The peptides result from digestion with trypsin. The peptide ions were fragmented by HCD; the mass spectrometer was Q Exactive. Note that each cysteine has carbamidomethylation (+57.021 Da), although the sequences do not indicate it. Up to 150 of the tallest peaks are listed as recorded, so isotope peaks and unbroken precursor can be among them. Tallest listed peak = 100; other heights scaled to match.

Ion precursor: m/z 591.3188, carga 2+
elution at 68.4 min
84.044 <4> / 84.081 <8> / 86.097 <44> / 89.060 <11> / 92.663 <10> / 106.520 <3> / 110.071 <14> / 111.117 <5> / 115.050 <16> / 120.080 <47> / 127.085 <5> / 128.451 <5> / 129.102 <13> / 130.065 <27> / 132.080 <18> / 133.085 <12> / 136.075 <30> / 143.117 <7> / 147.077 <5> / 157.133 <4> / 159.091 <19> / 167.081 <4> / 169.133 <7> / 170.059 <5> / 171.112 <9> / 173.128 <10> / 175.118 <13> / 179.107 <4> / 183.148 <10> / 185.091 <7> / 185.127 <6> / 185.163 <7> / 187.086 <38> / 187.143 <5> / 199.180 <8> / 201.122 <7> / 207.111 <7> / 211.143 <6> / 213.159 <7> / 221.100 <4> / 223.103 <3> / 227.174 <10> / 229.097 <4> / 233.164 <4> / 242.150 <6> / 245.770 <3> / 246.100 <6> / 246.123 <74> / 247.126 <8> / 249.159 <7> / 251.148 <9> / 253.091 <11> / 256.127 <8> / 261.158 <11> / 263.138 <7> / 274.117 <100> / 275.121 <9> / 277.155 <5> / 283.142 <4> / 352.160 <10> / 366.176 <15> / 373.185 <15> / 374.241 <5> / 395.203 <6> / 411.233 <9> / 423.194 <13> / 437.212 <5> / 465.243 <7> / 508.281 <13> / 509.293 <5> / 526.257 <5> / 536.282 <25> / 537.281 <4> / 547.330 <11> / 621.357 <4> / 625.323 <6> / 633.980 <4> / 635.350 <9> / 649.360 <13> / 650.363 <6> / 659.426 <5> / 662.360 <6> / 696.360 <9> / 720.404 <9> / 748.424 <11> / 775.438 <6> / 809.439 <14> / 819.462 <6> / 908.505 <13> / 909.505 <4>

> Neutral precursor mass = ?
Multiplying (m/z − 1.00728) by 2 gives a neutral mass of 1180.623 Da.

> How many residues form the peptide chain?
11 residues in total.

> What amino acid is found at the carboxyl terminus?
Alanine, symbol A.

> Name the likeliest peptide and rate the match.
1) SWVLAVDHLAA: high, 99%

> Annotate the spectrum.
imm(L/I) 86.097 | imm(H) 110.071 | imm(W) 159.091 | a_2 246.123 | a_2 13C 247.126 | b_2 274.117 | b_2 13C 275.121 | int. VDH 352.160 | int. DHL 366.176 | b_3 373.185 | y_4 411.233 | int. AVDH 423.194 | int. DHLA 437.212 | int. VDHL 465.243 | y_5 526.257 | y_6 625.323 | y_7 696.360 | y_8 809.439 | y_9 908.505 | y_9 13C 909.505

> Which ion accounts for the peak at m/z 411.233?
m/z 411.233 is due to y_4, that is, the last 4 residues (HLAA), charge 1+.